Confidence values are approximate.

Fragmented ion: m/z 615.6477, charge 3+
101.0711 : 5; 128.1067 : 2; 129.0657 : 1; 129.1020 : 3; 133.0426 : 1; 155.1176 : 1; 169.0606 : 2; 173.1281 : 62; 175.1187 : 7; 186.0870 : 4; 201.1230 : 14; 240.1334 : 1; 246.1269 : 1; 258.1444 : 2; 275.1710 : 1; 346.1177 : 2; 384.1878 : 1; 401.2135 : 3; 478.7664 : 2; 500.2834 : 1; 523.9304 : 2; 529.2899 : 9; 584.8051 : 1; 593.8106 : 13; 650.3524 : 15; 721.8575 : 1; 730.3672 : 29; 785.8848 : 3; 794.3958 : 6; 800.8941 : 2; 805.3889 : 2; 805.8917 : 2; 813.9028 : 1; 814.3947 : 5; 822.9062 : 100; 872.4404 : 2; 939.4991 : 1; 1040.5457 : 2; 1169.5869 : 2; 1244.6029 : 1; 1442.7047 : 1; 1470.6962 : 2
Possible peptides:
1) TVGQC[Carbamidomethyl]LETTAQRVPER | near certain, 99%
Precursor mass error: +0.1 ppm
Bond coverage: 11 of 15
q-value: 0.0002
Protein's organism: Homo sapiens
Precursor neutral mass: 1843.921 Da
Residues the ladder does not order: T9-R12, P14-E15
Annotated peaks: 822.9062 -> y14²⁺ | 173.1281 -> a2 | 730.3672 -> y12²⁺ | 650.3524 -> y11²⁺ | 201.1230 -> b2 | 593.8106 -> y10²⁺ | 529.2899 -> y9²⁺ | 175.1187 -> y1 | 794.3958 -> y13²⁺ | 101.0711 -> Imm-Q | 814.3947 -> y14-NH3²⁺ | 186.0870 -> int GQ | 401.2135 -> y3 | 785.8848 -> y13-NH3²⁺ | 346.1177 -> int GQC[Carbamidomethyl] | 872.4404 -> y15²⁺ | 1040.5457 -> y9-NH3 | 258.1444 -> b3 | 478.7664 -> y8²⁺ | 1169.5869 -> y10-NH3 | 721.8575 -> y12-NH3²⁺ | 813.9028 -> y14-H2O²⁺ | 584.8051 -> y10-H2O²⁺ | 384.1878 -> y3-NH3 | 500.2834 -> y4 | 939.4991 -> y8-NH3 | 133.0426 -> Imm-C(cam) | 1442.7047 -> y12-NH3 | 240.1334 -> b3-H2O

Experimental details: Sampled organism(s): Homo sapiens. Recorded for this sample: material: right atrium biopsy; clinical group: mitral valve regurgitation; fraction: 2. The peptides come from proteins digested with trypsin. Recorded with HCD fragmentation (instrument: Q Exactive).